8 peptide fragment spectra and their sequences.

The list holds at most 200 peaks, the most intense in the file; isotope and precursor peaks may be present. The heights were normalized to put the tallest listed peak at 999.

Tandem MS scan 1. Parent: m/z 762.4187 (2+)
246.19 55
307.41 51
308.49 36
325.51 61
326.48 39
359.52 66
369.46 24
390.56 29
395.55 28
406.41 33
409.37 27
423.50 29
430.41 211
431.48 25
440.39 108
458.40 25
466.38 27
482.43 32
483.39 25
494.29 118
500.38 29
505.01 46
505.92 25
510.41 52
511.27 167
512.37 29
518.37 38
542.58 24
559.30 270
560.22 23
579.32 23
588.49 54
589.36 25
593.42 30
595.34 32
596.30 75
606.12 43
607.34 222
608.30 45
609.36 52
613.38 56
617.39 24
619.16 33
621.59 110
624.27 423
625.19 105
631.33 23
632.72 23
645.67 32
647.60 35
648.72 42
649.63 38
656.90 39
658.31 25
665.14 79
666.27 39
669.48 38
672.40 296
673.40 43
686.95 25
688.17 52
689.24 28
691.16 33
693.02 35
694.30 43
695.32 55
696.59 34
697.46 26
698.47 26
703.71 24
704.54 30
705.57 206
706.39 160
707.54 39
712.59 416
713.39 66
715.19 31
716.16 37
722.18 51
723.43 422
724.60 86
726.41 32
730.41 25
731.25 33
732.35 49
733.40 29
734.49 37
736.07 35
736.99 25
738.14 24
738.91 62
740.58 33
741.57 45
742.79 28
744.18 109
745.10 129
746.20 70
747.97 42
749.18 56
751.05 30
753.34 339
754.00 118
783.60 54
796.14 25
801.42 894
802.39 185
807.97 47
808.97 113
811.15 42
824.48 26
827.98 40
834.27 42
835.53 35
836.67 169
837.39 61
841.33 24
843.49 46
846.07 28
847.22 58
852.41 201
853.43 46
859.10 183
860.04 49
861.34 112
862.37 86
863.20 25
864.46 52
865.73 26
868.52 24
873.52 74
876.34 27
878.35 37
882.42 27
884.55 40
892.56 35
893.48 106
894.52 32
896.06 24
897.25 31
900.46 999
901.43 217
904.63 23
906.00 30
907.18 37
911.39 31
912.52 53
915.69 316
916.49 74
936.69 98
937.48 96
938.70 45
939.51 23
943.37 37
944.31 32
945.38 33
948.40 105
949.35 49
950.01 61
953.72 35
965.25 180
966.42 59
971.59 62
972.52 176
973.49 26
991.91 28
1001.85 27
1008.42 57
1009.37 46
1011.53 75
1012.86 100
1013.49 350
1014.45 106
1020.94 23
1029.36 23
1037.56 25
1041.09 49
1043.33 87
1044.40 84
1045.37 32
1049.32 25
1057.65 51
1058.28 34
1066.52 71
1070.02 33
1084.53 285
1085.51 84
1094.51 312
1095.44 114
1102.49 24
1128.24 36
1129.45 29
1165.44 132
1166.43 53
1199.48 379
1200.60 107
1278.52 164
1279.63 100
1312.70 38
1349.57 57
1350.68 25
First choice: NPLDALVEIEAIAR
Reliability: fairly confident
Assigned peaks: 246.19 -> y2, 494.29 -> b5-NH3, 511.27 -> b5, 512.37 -> b5 isotope, 559.30 -> y5, 560.22 -> y5 isotope, 596.30 -> a6, 607.34 -> b6-NH3, 608.30 -> b6-NH3 isotope, 624.27 -> b6, 625.19 -> b6 isotope, 672.40 -> y6, 673.40 -> y6 isotope, 705.57 -> y13^2, 723.43 -> b7, 724.60 -> b7 isotope, 753.34 -> p-H2O^2, 801.42 -> y7, 802.39 -> y7 isotope, 852.41 -> b8, 853.43 -> b8 isotope, 882.42 -> y8-H2O, 900.46 -> y8, 901.43 -> y8 isotope, 948.40 -> b9-NH3, 949.35 -> b9-NH3 isotope, 1013.49 -> y9, 1014.45 -> y9 isotope, 1084.53 -> y10, 1085.51 -> y10 isotope, 1094.51 -> b10, 1095.44 -> b10 isotope, 1165.44 -> b11, 1166.43 -> b11 isotope, 1199.48 -> y11, 1200.60 -> y11 isotope, 1278.52 -> b12, 1279.63 -> b12 isotope, 1312.70 -> y12

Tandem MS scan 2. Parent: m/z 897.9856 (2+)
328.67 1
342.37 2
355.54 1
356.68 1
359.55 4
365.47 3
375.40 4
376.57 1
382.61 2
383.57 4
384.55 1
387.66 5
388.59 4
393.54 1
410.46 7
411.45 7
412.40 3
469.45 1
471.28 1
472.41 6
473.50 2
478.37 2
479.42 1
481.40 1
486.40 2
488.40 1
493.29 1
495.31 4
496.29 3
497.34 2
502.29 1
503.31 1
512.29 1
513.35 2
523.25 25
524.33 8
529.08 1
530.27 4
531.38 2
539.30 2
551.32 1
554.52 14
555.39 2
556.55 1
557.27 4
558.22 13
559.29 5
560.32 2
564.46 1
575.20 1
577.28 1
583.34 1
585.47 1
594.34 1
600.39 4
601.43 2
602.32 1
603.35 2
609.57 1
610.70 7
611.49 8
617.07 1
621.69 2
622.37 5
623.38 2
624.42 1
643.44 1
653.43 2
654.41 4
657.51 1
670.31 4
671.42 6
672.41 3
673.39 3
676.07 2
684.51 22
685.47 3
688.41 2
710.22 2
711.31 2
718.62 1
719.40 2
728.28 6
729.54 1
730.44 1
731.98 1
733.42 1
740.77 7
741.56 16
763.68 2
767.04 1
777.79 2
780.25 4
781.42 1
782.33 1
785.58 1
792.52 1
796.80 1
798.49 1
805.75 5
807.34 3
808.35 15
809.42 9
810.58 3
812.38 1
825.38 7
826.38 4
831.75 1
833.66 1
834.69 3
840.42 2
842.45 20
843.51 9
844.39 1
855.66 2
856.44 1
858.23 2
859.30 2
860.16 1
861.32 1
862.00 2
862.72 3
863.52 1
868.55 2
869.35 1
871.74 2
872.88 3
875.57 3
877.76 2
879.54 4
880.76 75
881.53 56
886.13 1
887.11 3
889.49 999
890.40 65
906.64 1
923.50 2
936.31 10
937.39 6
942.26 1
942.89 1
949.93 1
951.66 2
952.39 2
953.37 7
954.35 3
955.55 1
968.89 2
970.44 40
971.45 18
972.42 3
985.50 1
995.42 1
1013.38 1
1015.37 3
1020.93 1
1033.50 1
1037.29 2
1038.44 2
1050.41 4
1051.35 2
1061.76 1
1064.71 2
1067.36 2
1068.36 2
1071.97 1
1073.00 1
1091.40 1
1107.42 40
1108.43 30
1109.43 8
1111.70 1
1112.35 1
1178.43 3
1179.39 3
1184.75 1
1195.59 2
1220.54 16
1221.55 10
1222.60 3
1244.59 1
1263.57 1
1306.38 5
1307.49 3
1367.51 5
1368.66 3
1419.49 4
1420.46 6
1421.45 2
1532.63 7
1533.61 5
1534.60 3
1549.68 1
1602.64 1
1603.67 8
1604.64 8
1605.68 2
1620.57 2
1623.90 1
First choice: QGELFLHQNQQLLAR
Reliability: fairly confident
Assigned peaks: 684.51 -> y11^2, 970.44 -> y8, 971.45 -> y8 isotope, 1107.42 -> y9, 1108.43 -> y9 isotope

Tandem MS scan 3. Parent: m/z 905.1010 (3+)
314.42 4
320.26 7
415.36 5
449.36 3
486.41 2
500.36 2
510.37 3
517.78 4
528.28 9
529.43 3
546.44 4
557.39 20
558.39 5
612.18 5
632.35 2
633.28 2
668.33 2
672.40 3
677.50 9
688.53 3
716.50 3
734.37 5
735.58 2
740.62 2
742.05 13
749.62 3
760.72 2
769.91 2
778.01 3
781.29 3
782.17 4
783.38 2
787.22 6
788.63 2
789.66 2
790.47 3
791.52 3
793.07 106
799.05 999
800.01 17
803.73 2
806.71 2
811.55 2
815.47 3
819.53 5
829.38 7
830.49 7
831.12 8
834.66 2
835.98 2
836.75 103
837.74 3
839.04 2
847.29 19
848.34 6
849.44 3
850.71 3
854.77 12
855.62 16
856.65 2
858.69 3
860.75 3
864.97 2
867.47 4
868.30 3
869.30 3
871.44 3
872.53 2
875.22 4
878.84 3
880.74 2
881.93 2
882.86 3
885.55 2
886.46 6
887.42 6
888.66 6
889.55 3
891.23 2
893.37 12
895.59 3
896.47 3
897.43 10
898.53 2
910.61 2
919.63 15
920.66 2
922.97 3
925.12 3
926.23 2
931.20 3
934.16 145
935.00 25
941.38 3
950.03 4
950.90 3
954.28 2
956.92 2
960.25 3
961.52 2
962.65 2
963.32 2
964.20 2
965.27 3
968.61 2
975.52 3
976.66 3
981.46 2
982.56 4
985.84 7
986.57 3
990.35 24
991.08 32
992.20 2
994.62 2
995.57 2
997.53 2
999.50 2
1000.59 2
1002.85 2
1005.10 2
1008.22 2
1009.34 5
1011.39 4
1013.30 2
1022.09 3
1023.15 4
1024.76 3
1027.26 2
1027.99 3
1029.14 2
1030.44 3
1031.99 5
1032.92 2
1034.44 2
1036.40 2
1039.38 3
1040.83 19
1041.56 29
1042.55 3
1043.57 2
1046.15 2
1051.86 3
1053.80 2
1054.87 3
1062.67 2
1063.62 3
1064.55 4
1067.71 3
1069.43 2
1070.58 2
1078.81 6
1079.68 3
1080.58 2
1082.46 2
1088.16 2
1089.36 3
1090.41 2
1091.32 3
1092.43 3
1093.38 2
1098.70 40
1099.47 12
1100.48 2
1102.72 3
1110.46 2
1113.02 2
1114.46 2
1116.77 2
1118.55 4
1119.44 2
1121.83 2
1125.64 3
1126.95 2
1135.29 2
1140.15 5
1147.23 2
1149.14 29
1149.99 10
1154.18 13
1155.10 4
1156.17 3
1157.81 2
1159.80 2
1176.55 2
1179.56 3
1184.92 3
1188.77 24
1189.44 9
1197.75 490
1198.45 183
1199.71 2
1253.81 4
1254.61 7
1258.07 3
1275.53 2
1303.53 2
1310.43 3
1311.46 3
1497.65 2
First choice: GC[+45.9877]IPTDTIGTILEMMGHPQDAPTLR
Reliability: fairly confident
Assigned peaks: 557.39 -> y5, 558.39 -> y5 isotope, 793.07 -> y22-H2O^3 or y22-NH3^3, 836.75 -> y23^3, 934.16 -> y17^2, 990.35 -> y18^2, 1098.70 -> y20^2, 1149.14 -> y21^2, 1188.77 -> y22-H2O^2, 1197.75 -> y22^2

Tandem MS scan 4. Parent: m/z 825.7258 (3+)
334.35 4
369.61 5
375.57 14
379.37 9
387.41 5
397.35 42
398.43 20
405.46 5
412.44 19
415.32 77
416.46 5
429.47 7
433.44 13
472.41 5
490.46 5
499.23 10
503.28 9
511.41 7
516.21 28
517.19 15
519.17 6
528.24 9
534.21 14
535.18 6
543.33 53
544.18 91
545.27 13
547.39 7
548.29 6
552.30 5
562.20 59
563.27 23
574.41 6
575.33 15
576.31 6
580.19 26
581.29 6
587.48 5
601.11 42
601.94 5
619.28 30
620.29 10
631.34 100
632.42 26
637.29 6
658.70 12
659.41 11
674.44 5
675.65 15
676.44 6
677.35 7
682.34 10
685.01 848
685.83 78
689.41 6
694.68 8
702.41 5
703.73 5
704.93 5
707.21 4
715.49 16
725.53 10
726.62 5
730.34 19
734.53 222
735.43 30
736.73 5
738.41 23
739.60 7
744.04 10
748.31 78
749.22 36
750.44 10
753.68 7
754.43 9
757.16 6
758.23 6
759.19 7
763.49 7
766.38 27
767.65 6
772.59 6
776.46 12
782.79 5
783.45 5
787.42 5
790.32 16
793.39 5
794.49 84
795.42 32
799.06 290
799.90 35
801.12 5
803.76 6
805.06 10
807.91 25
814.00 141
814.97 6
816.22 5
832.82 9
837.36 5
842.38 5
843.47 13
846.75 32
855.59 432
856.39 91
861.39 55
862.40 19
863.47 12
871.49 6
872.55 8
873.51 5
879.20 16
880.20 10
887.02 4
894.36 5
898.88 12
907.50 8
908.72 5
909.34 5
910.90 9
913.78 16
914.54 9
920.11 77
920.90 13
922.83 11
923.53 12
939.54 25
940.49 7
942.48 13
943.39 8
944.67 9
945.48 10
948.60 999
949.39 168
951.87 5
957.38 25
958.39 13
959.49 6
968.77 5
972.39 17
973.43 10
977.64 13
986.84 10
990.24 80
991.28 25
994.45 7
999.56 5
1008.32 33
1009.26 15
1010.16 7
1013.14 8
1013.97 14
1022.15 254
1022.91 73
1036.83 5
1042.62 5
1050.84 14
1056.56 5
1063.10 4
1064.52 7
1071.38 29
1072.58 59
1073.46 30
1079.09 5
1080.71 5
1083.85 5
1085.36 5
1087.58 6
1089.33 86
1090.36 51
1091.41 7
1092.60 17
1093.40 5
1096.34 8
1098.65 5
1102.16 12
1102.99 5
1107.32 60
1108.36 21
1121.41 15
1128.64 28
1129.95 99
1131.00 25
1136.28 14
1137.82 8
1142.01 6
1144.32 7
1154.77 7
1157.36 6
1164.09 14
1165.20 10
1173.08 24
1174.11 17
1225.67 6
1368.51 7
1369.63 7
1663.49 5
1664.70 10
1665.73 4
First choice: ESDTFGELEVPADKYYGAQTVR
Reliability: confident
Assigned peaks: 543.33 -> y9^2, 562.20 -> b5-H2O, 563.27 -> b5-H2O isotope, 580.19 -> b5, 581.29 -> b5 isotope, 619.28 -> b6-H2O, 620.29 -> b6-H2O isotope, 631.34 -> y6, 632.42 -> y6 isotope, 685.01 -> y12^2, 734.53 -> y13^2, 748.31 -> b7-H2O, 749.22 -> b7-H2O isotope, 766.38 -> b7, 794.49 -> y7, 795.42 -> y7 isotope, 799.06 -> y14^2, 855.59 -> y15^2, 861.39 -> b8-H2O, 862.40 -> b8-H2O isotope, 920.11 -> y16^2, 948.60 -> y17^2, 957.38 -> y8, 958.39 -> y8 isotope, 1008.32 -> b9, 1009.26 -> b9 isotope, 1022.15 -> y18^2, 1072.58 -> y19^2, 1089.33 -> b10-H2O, 1090.36 -> b10-H2O isotope, 1107.32 -> b10, 1108.36 -> b10 isotope, 1129.95 -> y20^2

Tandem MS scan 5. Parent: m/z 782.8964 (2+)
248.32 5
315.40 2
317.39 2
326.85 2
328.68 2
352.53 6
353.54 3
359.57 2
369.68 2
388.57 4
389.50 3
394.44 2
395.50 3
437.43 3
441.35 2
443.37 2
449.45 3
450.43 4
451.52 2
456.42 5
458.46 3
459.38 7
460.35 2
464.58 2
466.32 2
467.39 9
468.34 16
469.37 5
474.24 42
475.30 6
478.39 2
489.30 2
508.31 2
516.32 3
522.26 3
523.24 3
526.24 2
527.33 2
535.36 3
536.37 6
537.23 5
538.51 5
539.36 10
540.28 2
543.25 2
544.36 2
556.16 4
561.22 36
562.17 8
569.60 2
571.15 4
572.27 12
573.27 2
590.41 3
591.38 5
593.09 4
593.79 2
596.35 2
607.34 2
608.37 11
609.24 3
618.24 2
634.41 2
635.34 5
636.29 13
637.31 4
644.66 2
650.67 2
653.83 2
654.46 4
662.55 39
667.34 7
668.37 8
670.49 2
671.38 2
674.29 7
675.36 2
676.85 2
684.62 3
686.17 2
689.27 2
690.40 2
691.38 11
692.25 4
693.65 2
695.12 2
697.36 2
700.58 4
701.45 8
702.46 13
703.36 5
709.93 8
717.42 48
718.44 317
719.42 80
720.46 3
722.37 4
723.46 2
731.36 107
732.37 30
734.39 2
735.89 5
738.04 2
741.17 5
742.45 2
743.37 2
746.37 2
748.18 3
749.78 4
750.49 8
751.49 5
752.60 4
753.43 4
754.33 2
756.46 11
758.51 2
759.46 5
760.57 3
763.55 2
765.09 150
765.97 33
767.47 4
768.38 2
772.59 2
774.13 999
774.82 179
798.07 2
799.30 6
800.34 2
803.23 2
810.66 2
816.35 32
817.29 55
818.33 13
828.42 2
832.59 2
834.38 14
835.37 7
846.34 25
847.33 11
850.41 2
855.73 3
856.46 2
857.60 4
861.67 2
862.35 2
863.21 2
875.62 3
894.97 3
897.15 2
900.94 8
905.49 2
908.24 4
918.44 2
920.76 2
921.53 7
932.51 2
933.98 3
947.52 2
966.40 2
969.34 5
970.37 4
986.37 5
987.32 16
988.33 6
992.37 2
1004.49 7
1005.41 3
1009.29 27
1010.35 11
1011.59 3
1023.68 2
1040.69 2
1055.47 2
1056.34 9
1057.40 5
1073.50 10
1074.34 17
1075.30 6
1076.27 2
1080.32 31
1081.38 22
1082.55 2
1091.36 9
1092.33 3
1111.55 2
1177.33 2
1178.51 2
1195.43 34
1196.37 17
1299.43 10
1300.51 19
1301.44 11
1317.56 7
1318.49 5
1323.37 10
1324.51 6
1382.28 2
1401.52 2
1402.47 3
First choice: QLKDAYDGLSPETK
Reliability: confident
Assigned peaks: 474.24 -> y4, 475.30 -> y4 isotope, 561.22 -> y5, 562.17 -> y5 isotope, 662.55 -> y12^2, 718.44 -> y13^2, 731.36 -> y7, 732.37 -> y7 isotope, 774.13 -> p-H2O^2, 774.82 -> p-NH3^2, 816.35 -> b7-H2O, 817.29 -> b7-NH3, 818.33 -> b7-NH3 isotope, 846.34 -> y8, 847.33 -> y8 isotope, 1009.29 -> y9, 1010.35 -> y9 isotope, 1080.32 -> y10, 1081.38 -> y10 isotope, 1195.43 -> y11, 1196.37 -> y11 isotope

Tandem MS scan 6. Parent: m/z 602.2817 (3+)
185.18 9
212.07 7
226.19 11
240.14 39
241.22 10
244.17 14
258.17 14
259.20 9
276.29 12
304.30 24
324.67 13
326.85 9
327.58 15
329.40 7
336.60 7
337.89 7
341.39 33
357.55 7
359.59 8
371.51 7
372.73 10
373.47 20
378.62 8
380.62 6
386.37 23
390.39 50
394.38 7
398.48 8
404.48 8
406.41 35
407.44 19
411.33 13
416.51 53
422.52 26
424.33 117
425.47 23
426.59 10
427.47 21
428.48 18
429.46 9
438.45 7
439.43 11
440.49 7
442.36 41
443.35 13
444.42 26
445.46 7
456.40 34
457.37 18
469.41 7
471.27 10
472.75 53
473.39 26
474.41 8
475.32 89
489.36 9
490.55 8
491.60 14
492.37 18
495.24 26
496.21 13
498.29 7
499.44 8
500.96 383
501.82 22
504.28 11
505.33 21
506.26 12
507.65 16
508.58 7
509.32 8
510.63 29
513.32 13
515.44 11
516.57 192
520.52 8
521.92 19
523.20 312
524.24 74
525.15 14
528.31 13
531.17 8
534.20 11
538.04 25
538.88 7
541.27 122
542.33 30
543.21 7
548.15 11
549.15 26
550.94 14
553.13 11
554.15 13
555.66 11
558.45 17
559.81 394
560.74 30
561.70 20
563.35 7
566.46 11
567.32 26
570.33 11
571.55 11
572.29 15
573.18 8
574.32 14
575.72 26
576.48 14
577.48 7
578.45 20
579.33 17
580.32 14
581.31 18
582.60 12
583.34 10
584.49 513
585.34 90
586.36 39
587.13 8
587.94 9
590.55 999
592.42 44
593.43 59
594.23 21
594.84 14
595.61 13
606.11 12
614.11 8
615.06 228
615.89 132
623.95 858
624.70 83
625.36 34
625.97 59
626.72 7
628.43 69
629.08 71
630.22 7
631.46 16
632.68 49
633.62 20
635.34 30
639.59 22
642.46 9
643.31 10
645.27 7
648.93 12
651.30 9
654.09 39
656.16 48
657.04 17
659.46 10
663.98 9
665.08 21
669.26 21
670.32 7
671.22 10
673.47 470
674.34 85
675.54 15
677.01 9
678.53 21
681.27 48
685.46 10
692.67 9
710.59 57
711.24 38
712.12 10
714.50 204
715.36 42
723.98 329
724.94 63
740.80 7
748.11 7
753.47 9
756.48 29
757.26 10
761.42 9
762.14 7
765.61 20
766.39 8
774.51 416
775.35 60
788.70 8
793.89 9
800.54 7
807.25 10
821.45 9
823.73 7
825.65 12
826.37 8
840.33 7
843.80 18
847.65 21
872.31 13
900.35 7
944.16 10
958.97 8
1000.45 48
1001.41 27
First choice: EQTTVQSSHSESTQQK
Reliability: confident
Assigned peaks: 240.14 -> b2-H2O, 472.75 -> y8^2, 516.57 -> y9^2, 541.27 -> b5-H2O, 559.81 -> y10^2, 615.06 -> y11-H2O^2, 623.95 -> y11^2, 673.47 -> y12^2, 723.98 -> y13^2, 774.51 -> y14^2

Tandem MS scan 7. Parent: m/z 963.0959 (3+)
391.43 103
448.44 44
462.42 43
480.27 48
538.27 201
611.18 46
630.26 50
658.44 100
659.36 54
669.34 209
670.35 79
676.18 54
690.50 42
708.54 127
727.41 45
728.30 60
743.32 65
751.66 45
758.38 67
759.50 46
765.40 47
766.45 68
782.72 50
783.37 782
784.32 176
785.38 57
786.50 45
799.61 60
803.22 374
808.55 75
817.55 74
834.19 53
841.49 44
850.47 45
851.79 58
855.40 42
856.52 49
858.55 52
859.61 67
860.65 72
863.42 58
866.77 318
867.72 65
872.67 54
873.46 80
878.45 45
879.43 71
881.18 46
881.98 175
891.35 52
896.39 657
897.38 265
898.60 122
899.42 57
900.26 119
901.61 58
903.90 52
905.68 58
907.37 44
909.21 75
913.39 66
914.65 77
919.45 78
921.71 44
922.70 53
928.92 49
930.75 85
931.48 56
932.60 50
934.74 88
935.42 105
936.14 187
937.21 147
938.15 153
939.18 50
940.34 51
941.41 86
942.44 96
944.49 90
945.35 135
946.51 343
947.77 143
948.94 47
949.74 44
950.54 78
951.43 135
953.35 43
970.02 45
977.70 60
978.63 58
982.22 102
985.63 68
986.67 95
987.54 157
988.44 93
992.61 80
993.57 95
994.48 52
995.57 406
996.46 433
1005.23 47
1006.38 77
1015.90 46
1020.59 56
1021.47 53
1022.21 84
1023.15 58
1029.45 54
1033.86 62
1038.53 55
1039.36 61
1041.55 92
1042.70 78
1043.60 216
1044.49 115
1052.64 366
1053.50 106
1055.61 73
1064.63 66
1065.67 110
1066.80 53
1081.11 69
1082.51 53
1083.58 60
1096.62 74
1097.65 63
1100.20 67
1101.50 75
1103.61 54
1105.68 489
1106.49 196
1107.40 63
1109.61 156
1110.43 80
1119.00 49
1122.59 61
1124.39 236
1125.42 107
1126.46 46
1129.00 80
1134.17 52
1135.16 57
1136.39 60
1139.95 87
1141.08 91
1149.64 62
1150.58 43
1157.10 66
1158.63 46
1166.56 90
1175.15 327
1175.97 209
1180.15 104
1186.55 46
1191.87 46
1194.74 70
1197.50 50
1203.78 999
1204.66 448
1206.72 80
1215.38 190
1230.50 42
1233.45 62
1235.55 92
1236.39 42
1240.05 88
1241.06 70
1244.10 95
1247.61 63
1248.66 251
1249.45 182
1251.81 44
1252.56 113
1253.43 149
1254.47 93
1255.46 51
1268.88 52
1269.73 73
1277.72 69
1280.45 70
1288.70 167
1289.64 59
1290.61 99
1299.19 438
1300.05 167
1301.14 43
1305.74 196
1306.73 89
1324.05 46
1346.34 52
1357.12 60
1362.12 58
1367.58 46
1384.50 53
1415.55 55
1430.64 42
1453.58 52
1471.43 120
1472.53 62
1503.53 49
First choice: FYFGDKPLDM[+15.9949]NASMEEVINMFTDR isolated at M+1
Reliability: fairly confident
Assigned peaks: 538.27 -> y4, 630.26 -> b5, 669.34 -> y5, 670.35 -> y5 isotope, 708.54 -> b12^2, 758.38 -> b6, 783.37 -> y6, 784.32 -> y6 isotope, 855.40 -> b7, 881.98 -> b15^2, 896.39 -> y7, 897.38 -> y7 isotope, 946.51 -> b16^2, 995.57 -> y8, 1043.60 -> b18-H2O^2, 1052.64 -> b18^2, 1083.58 -> b9, 1109.61 -> b19^2, 1175.15 -> b20^2, 1215.38 -> y21^2, 1230.50 -> b10, 1235.55 -> y10-H2O, 1236.39 -> y10-H2O isotope, 1248.66 -> b21^2, 1288.70 -> y22^2, 1299.19 -> b22^2, 1415.55 -> b12

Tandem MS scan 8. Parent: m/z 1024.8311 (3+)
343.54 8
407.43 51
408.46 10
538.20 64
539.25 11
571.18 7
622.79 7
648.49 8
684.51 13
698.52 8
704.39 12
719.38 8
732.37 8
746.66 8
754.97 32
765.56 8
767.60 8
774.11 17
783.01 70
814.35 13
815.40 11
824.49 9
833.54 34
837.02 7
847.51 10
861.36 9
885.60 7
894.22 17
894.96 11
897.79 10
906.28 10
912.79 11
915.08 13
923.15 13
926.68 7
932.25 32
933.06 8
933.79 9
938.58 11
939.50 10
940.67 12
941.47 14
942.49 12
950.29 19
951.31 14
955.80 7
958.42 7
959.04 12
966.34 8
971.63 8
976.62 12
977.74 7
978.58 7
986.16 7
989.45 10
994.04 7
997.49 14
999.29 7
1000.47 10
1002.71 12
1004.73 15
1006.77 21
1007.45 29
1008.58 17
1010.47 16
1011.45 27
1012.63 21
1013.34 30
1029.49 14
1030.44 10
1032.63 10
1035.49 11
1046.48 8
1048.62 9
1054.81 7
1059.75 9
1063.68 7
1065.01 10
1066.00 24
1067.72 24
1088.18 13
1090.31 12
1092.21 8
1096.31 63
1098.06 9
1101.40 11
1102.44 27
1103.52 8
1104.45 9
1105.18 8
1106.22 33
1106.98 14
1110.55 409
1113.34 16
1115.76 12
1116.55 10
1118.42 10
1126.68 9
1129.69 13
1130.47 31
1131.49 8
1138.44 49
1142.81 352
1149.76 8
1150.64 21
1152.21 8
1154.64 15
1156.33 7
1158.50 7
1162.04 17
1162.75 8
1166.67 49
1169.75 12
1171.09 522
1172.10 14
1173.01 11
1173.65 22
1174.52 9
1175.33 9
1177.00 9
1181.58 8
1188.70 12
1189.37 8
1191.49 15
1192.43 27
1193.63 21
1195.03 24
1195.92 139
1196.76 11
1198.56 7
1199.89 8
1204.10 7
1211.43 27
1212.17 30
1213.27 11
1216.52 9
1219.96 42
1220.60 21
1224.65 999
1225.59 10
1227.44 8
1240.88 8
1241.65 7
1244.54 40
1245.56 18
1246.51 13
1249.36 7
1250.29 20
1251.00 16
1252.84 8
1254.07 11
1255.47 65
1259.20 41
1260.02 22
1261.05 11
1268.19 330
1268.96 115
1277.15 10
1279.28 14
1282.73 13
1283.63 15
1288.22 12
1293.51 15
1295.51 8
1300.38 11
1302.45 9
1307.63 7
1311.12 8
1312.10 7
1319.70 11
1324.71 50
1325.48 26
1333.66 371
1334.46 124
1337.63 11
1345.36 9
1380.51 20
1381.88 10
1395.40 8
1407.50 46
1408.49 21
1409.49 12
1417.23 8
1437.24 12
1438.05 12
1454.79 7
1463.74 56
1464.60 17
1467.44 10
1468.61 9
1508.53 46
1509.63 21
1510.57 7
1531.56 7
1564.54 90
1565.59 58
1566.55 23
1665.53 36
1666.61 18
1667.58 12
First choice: KLIDEIC[+45.9877]QIAAYTPSSTYSQYIMPYK
Reliability: confident
Assigned peaks: 538.20 -> y4, 539.25 -> y4 isotope, 754.97 -> b13^2, 783.01 -> y13^2, 1011.45 -> y8-H2O, 1012.63 -> y8-H2O isotope, 1066.00 -> b19^2, 1102.44 -> b9, 1103.52 -> b9 isotope, 1173.65 -> b10, 1174.52 -> b10 isotope, 1192.43 -> y9, 1193.63 -> y9 isotope, 1211.43 -> b21^2, 1244.54 -> b11, 1245.56 -> b11 isotope, 1268.19 -> b22^2, 1333.66 -> b23^2, 1380.51 -> y11, 1407.50 -> b12, 1408.49 -> b12 isotope, 1508.53 -> b13, 1509.63 -> b13 isotope, 1564.54 -> y13, 1565.59 -> y13 isotope, 1665.53 -> y14, 1666.61 -> y14 isotope

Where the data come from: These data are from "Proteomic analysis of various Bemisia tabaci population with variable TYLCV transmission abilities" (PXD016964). Sample organism: Bemisia tabaci. Sample conditions: material: whole adult insects; medium: cotton seedlings. The protein sample was treated with trypsin for digestion. The instrument used was LTQ Orbitrap Velos. Expect fragment mass errors of up to 0.5 m/z.